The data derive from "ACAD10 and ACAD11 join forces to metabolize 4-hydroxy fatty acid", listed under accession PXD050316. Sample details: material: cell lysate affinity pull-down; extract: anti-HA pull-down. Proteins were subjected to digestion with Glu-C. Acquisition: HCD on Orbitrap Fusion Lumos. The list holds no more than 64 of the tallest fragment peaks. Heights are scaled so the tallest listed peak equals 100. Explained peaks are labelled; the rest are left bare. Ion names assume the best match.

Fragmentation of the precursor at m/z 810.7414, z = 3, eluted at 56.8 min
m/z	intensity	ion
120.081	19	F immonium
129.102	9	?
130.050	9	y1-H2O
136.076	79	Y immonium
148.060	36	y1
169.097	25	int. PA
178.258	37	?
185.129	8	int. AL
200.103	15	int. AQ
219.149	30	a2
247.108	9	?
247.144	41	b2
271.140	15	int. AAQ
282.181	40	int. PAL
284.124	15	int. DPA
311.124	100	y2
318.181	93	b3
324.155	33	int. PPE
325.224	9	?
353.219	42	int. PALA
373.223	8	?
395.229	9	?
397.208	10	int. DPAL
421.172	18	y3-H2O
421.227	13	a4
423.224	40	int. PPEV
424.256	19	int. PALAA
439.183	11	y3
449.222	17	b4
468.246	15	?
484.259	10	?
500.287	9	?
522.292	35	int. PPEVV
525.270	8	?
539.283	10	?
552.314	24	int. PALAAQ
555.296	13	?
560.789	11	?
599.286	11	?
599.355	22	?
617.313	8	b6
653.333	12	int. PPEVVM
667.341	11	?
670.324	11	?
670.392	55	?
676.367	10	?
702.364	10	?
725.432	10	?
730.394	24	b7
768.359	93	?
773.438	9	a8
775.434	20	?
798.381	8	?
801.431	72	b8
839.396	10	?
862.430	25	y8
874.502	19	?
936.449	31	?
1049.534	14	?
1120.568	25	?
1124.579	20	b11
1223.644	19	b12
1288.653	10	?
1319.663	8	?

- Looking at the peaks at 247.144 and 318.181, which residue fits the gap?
  The interval measures 71.037 and matches alanine (A), residue mass 71.037.

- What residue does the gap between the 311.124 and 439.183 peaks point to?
  The gap amounts to 128.059; the matching residue is glutamine (Q) at residue mass 128.059.

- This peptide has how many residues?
  Length: 23 residues.

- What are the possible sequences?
  FVAMPALAPPEVVMDPALAAQYE (confident)